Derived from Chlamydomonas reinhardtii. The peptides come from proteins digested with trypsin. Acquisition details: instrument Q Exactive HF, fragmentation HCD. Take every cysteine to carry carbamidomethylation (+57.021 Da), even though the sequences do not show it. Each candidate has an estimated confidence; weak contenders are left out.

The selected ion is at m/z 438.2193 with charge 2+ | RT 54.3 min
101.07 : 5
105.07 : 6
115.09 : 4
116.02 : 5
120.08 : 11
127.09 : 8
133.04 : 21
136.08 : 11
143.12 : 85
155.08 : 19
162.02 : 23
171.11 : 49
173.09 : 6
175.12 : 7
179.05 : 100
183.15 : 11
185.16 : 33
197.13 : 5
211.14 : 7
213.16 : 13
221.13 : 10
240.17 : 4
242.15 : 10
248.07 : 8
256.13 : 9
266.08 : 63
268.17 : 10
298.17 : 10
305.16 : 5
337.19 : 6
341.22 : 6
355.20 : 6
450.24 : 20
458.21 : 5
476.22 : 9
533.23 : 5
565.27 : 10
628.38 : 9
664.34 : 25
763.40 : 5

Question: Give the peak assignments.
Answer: 179.05 (y1+ +C); 266.08 (y2+ +S); 476.22 (y4+ +PL); 533.23 (y5+ +G); 171.11 (b2+ +GL); 242.15 (b3+ +A); 248.07 (y2-H2O+); 458.21 (y4-H2O+); 143.12 (a2+); 127.09 (int(GP-CO)); 155.08 (int(GP)); 173.09 (int(AT)); 183.15 (int(PL-CO)); 211.14 (int(PL)); 256.13 (int(TGP)); 268.17 (int(GPL)); 298.17 (int(PLS)); 355.20 (int(GPLS)); 133.04 (C(cam) immonium)

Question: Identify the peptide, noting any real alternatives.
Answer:
  GLATGPLSC (almost certain, 99%)

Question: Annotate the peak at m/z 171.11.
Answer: The peak at m/z 171.11 is the ion b2+, which here means the first 2 residues (GL), charge 1+.